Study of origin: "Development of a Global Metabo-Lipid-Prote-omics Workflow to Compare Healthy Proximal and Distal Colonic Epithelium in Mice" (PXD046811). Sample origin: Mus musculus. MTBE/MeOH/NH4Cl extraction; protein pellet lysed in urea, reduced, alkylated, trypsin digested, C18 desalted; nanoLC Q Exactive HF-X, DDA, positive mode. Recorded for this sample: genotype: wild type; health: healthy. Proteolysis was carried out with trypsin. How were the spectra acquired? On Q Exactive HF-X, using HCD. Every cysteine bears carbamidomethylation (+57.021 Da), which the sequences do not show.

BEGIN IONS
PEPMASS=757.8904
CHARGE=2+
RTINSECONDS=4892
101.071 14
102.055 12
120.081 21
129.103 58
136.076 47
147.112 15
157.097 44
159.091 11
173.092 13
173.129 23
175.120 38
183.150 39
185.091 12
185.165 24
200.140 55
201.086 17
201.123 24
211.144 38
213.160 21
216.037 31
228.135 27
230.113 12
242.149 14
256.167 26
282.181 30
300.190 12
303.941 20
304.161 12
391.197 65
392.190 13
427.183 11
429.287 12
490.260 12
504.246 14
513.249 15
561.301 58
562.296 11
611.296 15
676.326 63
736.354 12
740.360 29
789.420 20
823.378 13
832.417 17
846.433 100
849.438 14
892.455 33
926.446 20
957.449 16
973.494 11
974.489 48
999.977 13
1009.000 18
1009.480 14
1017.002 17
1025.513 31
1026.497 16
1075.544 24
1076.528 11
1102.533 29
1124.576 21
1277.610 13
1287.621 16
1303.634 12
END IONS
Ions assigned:
  102.055 imm(E)
  129.103 y1-H2O
  136.076 imm(Y)
  147.112 y1
  200.140 a2
  228.135 b2
  282.181 int. VVT-H2O
  300.190 int. VVT
  391.197 b3
  490.260 b4
  504.246 y9-H2O(2+)
  926.446 y8
  1025.513 y9
  1124.576 y10
  1287.621 y11
Candidate sequences:
- NLYVVTEAYEVSK	high
Error: -0.1 ppm
Explained intensity: 28%
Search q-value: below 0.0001
Precursor neutral mass: 1513.766 Da
Residues the ladder does not order: N1-L2, T6-S12